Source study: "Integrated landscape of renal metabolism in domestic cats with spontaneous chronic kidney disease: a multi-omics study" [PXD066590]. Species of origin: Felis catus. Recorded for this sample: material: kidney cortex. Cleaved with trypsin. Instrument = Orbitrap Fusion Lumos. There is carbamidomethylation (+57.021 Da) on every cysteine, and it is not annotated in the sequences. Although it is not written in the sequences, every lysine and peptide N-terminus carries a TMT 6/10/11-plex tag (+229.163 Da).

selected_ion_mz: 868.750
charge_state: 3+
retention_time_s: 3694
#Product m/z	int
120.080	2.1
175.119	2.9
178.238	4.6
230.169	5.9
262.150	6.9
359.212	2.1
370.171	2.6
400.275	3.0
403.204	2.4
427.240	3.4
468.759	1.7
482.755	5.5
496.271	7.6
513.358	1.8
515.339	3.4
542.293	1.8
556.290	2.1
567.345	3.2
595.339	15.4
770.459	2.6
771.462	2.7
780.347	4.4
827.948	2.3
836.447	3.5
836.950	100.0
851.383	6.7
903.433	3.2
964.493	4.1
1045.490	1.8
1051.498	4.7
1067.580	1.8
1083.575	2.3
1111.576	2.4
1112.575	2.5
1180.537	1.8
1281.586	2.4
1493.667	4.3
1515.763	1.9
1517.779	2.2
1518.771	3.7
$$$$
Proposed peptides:
1. EHVPSGQFPDTESLATSGTGDSR (prob. 99%)
Modified residues: only the fixed ones; Chemical formula: C106[13C]4H171N30[15N]O42; Matched intensity: 38%; Bonds covered: 13 of 22; Protein match: CBM20 domain-containing protein (STBD1, A0ABI7YLS5); Species: Felis catus; Order not fixed by the main ion series: P4-G6, P9-D10, S13-L14, T16-D21
Ion assignments:
Imm-F 120.080
y(1) 175.119
cleaved tag 230.169
y(2) 262.150
b(1) 359.212
internal PSGQ 370.171
b(7)^2 482.755
b(2) 496.271
b(8)^2 556.290
a(3) 567.345
b(3) 595.339
y(8) 780.347
b(6) 836.447
y(9) 851.383
y(11) 1051.498
a(8) 1083.575
b(8) 1111.576
b(8) 13C 1112.575
y(12) 1180.537
y(13) 1281.586
y(15) 1493.667